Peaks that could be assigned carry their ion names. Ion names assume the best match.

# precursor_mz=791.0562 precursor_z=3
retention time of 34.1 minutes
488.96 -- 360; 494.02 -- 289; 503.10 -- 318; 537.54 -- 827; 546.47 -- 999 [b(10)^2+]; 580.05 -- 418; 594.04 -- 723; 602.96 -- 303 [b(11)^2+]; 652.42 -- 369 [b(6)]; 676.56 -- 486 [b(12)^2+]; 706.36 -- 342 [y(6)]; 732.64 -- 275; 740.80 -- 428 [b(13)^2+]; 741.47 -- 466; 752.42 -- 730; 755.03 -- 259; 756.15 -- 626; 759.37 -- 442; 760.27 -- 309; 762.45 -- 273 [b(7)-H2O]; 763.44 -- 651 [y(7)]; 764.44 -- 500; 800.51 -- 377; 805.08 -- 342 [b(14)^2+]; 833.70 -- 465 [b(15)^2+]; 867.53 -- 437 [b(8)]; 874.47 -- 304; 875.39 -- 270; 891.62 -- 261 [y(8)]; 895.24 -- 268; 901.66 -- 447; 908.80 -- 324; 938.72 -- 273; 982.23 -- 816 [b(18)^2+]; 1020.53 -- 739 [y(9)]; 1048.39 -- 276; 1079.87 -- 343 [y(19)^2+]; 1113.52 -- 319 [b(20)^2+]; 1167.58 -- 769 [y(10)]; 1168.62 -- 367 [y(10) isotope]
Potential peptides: {"GRPEVIQSHSIFEQGPAEMMK": "99%"}
Formula: C102H163N29O32S2
Mass error: +0.3 ppm
Intensity explained: 49%
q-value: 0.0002
Protein match: DNA-directed RNA polymerase III subunit RPC4 (POLR3D, P05423)
Residues: 98-118
Organism: Homo sapiens
Neutral mass: 2370.147 Da

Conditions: Species sampled: Homo sapiens. The sample: strain: HEK293 Flp-In T-REx; material: cells; genotype: tetracycline-inducible BirA*-glucocorticoid receptor (wild type GR); treatment: vehicle (ethanol); time: 2 h; temperature: 37 °C (no heat shock); extract: SUMO2/3 immunoprecipitation. The digesting enzyme was trypsin. Acquisition: CID on LTQ Orbitrap Elite. Fragment masses are of low resolution, good to about 0.5 m/z.